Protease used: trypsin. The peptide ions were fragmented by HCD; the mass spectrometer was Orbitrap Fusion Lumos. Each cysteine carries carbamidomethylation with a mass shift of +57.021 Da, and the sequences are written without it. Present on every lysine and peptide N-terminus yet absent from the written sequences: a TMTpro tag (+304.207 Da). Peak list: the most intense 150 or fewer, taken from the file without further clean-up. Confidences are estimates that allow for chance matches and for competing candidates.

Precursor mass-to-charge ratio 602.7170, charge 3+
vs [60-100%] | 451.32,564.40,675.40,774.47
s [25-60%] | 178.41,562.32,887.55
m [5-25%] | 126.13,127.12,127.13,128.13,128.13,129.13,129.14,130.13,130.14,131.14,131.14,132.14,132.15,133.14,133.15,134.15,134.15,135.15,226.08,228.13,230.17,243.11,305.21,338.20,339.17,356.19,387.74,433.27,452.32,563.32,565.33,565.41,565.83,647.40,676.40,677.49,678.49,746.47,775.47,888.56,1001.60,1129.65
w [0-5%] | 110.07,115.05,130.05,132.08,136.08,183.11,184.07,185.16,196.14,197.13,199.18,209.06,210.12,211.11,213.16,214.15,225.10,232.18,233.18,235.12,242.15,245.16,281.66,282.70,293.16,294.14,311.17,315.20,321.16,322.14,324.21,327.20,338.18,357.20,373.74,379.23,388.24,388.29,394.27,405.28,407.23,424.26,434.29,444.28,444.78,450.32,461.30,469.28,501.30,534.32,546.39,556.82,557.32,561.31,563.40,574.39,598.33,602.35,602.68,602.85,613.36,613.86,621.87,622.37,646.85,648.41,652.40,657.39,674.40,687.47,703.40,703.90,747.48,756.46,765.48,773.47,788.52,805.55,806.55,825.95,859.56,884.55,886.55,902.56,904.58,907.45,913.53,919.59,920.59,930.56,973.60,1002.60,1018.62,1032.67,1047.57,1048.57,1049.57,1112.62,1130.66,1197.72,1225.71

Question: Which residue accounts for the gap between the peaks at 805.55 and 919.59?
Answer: The observed gap, 114.04, agrees with the residue mass of asparagine (N), 114.04.

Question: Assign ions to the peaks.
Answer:
451.32  y1
564.40  y2
282.70  y2 2+
677.49  y3
805.55  y4
919.59  y5
1032.67  y6
433.27  b1
562.32  b2
675.40  b3
774.47  b4
887.55  b5
1001.60  b6
1129.65  b7
434.29  y1-NH3
546.39  y2-H2O
788.52  y4-NH3
902.56  y5-NH3
657.39  b3-H2O
756.46  b4-H2O
1112.62  b7-NH3
1225.71  b8-NH3
405.28  a1
534.32  a2
647.40  a3
746.47  a4
859.56  a5
973.60  a6
185.16  internal LV-CO
213.16  internal LV
214.15  internal QL-CO
228.13  internal LN
242.15  internal QL
243.11  internal NQ
327.20  internal VLN
356.19  internal LNQ
469.28  internal LNQL
305.21  cleaved tag
126.13  tag reporter
127.12  tag reporter
127.13  tag reporter
128.13  tag reporter
128.13  tag reporter
129.13  tag reporter
129.14  tag reporter
130.13  tag reporter
130.14  tag reporter
131.14  tag reporter
131.14  tag reporter
132.14  tag reporter
132.15  tag reporter
133.14  tag reporter
133.15  tag reporter
134.15  tag reporter
134.15  tag reporter
135.15  tag reporter
357.20  internal LNQ iso1
452.32  y1 iso1
563.32  b2 iso1
565.41  y2 iso1
648.41  a3 iso1
676.40  b3 iso1
678.49  y3 iso1
747.48  a4 iso1
775.47  b4 iso1
806.55  y4 iso1
888.56  b5 iso1
920.59  y5 iso1
1002.60  b6 iso1
1130.66  b7 iso1

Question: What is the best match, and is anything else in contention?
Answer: QELVLNQLIK
Confidence: firm, 99%

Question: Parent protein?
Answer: HAUS augmin-like complex subunit 3 (HAUS3, Q68CZ6), residues 370 to 379.